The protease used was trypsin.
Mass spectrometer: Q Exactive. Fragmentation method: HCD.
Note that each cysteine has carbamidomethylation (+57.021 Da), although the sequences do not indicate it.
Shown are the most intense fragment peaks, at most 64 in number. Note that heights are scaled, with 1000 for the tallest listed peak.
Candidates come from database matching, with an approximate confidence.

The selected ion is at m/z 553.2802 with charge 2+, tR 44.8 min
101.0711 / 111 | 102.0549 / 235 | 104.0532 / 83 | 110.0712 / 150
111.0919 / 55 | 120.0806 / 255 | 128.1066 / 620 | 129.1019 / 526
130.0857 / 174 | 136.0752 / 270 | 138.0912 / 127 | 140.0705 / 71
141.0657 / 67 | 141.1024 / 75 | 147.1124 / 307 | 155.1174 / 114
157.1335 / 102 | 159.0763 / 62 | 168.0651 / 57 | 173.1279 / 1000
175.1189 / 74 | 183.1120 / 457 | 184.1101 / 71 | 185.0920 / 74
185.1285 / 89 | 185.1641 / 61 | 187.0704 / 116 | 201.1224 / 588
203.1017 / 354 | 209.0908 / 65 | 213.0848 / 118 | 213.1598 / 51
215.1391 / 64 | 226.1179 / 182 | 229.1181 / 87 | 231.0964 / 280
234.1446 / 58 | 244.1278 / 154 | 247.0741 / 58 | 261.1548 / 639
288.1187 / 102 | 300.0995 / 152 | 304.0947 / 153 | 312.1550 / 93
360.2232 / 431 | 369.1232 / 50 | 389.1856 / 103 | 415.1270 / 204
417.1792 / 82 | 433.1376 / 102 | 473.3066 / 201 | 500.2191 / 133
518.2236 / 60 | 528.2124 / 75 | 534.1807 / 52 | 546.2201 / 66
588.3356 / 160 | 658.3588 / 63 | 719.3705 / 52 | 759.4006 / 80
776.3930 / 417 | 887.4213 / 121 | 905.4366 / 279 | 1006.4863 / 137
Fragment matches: 147.1124 -> y1 +K, 261.1548 -> y2 +N, 360.2232 -> y3 +V, 473.3066 -> y4 +I, 588.3356 -> y5 +D, 719.3705 -> y6 +M, 776.3930 -> y7 +G, 905.4366 -> y8 +E, 1006.4863 -> y9 +T, 201.1224 -> b2 +VT, 518.2236 -> b5 +EGM, 129.1019 -> y1-H2O, 130.0857 -> y1-NH3, 244.1278 -> y2-NH3, 887.4213 -> y8-H2O, 183.1120 -> b2-H2O, 312.1550 -> b3-H2O, 500.2191 -> b5-H2O, 173.1279 -> a2, 159.0763 -> EG-CO internal, 185.1641 -> IV-CO internal, 187.0704 -> EG internal, 203.1017 -> TE-CO internal, 213.0848 -> TE-H2O internal, 213.1598 -> IV internal, 229.1181 -> DI internal, 231.0964 -> TE internal, 247.0741 -> MD internal, 288.1187 -> TEG internal, 304.0947 -> GMD internal, 417.1792 -> GMDI internal, 433.1376 -> EGMD internal, 102.0549 -> Imm-E, 104.0532 -> Imm-M
Peptide call: VTEGMDIVNK
Assignment confidence: 0.99
PTMs: none; Precursor error: -2.4 ppm; Matched intensity: 69%; Neutral mass: 1104.546 Da